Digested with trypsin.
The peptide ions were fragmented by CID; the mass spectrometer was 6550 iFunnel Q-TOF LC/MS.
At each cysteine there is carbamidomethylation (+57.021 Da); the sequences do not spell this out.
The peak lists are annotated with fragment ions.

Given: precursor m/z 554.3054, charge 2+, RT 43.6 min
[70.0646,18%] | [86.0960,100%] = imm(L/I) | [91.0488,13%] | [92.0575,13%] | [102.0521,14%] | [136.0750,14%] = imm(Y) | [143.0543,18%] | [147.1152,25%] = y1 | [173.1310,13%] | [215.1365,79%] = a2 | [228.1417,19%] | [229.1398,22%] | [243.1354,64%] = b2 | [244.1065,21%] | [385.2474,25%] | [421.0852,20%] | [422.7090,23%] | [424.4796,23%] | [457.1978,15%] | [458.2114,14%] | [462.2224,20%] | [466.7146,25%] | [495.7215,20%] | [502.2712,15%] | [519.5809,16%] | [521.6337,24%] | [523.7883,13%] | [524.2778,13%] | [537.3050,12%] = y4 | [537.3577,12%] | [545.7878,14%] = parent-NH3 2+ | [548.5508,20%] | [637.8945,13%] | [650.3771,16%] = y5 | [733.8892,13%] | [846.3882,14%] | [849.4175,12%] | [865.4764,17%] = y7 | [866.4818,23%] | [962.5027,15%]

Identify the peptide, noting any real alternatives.
LENTINYIK
Reliability: very strong

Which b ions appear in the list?
b2.